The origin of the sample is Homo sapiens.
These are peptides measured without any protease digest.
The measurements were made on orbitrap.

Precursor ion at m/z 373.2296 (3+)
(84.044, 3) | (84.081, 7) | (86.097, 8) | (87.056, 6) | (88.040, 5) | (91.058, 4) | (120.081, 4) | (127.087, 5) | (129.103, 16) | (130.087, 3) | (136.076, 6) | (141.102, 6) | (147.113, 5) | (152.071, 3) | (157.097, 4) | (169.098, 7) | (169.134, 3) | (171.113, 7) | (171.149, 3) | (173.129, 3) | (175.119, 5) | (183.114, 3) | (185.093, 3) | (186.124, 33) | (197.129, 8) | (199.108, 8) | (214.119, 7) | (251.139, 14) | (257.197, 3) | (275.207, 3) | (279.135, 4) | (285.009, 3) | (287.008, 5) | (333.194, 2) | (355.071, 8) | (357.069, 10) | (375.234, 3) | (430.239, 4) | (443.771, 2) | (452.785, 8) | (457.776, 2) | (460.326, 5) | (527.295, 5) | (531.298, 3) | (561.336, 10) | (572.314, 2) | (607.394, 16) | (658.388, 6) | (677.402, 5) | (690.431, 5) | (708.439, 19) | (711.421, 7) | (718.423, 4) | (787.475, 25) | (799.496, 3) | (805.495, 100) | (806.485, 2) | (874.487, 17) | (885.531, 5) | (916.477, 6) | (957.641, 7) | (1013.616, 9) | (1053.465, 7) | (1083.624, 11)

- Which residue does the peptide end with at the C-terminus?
  Lysine (K).

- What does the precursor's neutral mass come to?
  1116.667 Da = 3 × (m/z − 1.00728).

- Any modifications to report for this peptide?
  No, none.

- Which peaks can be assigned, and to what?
  y_1 +K = 147.11, y_2 +K = 275.21, y_4 +GK = 460.33, y_5 +F = 607.39, y_6 +T = 708.44, y_7 +P = 805.50, y_8(2+) +V = 452.79, b_2 +NV = 214.12, y_1-H2O = 129.10, y_1-NH3 = 130.09, y_2-H2O = 257.20, y_6-H2O = 690.43, a_1 = 87.06, a_2 = 186.12, int(VP-CO) = 169.13, int(PT-CO) = 171.11, int(VP) = 197.13, int(PT) = 199.11, int(FGK) = 333.19, imm. K-NH3 = 84.08, imm. F = 120.08

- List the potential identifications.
  NVVPTFGKKK
How sure: almost certain, 99%

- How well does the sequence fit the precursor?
  The mass error is +1.3 ppm, as the calculated m/z is 373.2291.

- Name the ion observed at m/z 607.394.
  The signal at m/z 607.394 corresponds to y_5, namely the last 5 residues (FGKKK), charge 1+.

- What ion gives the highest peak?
  m/z 805.495 is due to y_7, that is, the last 7 residues (PTFGKKK), charge 1+.